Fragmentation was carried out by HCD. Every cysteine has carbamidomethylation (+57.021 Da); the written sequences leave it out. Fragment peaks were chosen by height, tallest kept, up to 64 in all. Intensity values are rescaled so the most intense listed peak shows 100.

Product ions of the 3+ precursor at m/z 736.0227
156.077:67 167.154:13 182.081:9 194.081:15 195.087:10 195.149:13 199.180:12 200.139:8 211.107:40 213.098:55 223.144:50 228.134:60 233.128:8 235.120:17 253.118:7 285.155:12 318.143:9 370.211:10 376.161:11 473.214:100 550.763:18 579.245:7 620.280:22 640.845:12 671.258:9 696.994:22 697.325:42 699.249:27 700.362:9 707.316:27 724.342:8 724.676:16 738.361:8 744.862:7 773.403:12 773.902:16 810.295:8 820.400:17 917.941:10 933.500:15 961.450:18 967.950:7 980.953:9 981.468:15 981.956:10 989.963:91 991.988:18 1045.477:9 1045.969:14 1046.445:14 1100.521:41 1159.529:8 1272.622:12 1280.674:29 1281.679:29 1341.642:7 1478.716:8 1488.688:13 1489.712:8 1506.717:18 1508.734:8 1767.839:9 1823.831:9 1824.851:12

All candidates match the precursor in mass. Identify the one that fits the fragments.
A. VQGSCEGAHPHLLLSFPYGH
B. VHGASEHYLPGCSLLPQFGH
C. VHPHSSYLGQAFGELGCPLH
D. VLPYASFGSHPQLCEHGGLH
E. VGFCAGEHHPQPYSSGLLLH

Candidate A.

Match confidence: very strong, 99%
Assigned peaks: y1 156.08, y2-H2O 195.09, a2 200.14, b2-NH3 211.11, y2 213.10, b2 228.13, int HP 235.12, b3 285.16, int PYG 318.14, y3 376.16, y4 473.21, y5 620.28, y11²⁺ 640.85, y12-H2O²⁺ 700.36, y6 707.32, y14²⁺ 773.40, y14²⁺ iso1 773.90, y7 820.40, y16²⁺ 917.94, y17²⁺ 961.45, y18-H2O²⁺ 980.95, y18²⁺ 989.96, y19-NH3²⁺ 1045.48, y19-NH3²⁺ iso1 1045.97, y11 1280.67, y11 iso1 1281.68